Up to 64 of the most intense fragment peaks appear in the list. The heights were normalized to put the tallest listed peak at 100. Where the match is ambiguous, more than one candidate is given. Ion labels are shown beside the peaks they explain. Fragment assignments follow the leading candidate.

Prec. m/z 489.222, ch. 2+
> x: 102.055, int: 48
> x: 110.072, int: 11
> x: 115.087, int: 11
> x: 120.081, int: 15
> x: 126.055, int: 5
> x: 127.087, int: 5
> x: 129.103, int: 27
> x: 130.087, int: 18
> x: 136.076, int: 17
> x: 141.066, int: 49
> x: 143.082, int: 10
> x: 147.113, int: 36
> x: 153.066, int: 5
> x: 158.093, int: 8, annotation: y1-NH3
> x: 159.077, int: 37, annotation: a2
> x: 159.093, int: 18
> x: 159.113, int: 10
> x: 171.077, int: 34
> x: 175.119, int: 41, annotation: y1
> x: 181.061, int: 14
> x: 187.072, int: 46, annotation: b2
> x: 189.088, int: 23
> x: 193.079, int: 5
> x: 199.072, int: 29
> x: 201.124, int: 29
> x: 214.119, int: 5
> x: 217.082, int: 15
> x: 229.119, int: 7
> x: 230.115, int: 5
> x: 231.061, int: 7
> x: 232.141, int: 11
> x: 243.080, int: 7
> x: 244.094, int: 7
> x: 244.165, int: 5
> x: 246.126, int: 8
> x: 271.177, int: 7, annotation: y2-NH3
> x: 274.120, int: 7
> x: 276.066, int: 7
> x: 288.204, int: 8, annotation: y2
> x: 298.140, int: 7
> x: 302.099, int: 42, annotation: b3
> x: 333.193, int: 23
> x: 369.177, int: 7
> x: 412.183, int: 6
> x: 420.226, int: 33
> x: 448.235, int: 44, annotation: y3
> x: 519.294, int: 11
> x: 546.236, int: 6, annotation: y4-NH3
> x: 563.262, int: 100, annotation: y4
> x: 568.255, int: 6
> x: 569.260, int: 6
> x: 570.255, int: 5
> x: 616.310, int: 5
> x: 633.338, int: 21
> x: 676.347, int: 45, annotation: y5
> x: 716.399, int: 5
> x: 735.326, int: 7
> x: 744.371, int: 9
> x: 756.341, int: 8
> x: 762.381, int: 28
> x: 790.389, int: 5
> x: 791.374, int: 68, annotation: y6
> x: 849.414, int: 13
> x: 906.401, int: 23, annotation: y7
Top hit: ADDIDC[Carbamidomethyl]LR
ID confidence: 0.99
Elemental formula: C38H64N12O16S
Monoisotopic mass: 976.4284 Da
Bonds covered: 7 of 7
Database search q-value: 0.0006
Protein's organism: Bombyx mori

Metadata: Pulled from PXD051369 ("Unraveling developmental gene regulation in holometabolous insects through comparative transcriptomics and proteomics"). Organism of origin: Bombyx mori. Conditions of this sample: material: whole animal; time: pupa, day 3 post-pupation; stage: pupa. The protease used was trypsin. Spectra were recorded on Orbitrap Exploris 480 using HCD fragmentation.